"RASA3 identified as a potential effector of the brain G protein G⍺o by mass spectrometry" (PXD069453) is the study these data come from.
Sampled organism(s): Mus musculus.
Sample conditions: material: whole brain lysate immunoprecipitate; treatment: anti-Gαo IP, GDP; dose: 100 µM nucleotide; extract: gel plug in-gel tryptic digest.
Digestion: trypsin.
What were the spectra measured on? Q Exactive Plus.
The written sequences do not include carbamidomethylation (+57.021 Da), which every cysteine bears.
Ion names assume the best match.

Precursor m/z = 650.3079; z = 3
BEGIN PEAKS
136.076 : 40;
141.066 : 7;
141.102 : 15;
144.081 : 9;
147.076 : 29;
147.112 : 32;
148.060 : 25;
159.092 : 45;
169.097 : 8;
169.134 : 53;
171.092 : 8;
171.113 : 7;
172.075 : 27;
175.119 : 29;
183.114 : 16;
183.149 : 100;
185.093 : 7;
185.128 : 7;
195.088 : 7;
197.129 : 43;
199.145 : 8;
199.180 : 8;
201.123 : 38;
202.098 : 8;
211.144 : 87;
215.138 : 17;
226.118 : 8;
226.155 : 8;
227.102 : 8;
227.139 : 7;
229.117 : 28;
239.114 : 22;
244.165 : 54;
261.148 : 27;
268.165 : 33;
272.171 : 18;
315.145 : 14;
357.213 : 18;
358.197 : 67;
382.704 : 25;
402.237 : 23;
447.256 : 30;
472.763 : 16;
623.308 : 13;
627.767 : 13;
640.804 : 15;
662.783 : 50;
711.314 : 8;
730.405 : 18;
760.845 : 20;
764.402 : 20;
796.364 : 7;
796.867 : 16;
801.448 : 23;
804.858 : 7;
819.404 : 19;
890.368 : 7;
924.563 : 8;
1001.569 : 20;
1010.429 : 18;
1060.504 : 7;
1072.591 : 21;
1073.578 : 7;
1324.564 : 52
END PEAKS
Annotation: y1 +Q[Deamidated] 148.06; y3 +PL 358.20; b2 +WQ 315.15; b11 1324.56; b11^2 662.78; b12^2 +P 711.31; b13^2 +V 760.85; b14^2 +A 796.36; internal GAP 226.12; internal APV 268.17; immonium W 159.09
Top hit: WQNVHFHCSGAPVAPLQ[Deamidated] [85%]; alternatively something unlisted [15%]
Chemical formula: C88H125N25O24S | Calculated mass: 1947.9050 Da | Cleavages seen: 6 of 16 | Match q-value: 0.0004 | From protein: Calcium/calmodulin-dependent protein kinase type II subunit beta (Camk2b, P28652) | Protein's organism: Mus musculus | Observed mass: 1947.902 Da | Residues whose order the peaks leave open: W1-Q2, N3-A11, P15-L16